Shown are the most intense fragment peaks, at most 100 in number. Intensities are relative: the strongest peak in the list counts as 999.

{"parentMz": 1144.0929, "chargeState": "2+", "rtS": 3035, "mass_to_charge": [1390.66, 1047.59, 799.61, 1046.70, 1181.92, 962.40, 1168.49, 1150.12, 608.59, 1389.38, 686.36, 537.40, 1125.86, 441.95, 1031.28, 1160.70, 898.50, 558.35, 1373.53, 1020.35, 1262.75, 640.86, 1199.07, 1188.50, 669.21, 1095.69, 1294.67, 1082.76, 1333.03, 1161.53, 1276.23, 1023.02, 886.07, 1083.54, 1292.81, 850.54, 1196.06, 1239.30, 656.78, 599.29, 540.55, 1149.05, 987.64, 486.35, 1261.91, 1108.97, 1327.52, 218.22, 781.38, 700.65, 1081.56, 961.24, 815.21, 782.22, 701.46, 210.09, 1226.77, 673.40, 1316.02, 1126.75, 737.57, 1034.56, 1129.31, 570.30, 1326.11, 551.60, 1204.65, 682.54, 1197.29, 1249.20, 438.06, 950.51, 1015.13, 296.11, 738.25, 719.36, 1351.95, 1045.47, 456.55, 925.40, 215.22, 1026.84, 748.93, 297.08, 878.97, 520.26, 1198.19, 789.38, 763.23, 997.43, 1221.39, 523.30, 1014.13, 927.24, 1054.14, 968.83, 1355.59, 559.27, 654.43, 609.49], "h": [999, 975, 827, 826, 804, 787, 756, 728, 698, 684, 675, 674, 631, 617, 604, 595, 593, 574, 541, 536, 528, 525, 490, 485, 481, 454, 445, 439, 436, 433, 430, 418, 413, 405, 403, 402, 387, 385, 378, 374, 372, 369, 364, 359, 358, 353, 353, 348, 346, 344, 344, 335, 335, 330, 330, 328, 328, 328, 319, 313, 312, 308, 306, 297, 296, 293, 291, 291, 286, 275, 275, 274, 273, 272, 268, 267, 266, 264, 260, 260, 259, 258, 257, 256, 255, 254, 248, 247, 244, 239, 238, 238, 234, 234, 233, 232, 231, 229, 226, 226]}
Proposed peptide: VTLEDQIVQTNPVLEAFGN[Deamidated]AK (95%)
Molecular formula: C101H163N25O35 | Monoisotopic mass: 2286.1743 Da | Mass error: -1.4 ppm | Precursor neutral mass: 2286.171 Da | Order taken from the database: V1-L3, E4-D5, P12-V13, F17-N19, A20-K21
Annotation: y2 218.22; y5 537.40; y6 608.59; y7 737.57; y8 850.54; y10 1046.70; y11 1160.70; y12 1261.91; y18^2+ 987.64; b5 558.35; b6 686.36; b7 799.61; b8 898.50; b9 1026.84; y5-NH3 520.26; y7-H2O 719.36; b5 13C 559.27; y6 13C 609.49; y11 13C 1161.53

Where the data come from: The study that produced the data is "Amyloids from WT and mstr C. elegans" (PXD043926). The origin of the sample is Caenorhabditis elegans. Sample details: strain: N2; genotype: wild type; material: whole worms; time: young adult; extract: amyloid enrichment (water-recovered, NaCl-precipitated insoluble fraction). Protein cleavage by trypsin. Instrument = Orbitrap Fusion Lumos; fragmentation = HCD. Fragment m/z values are accurate only to about 0.5.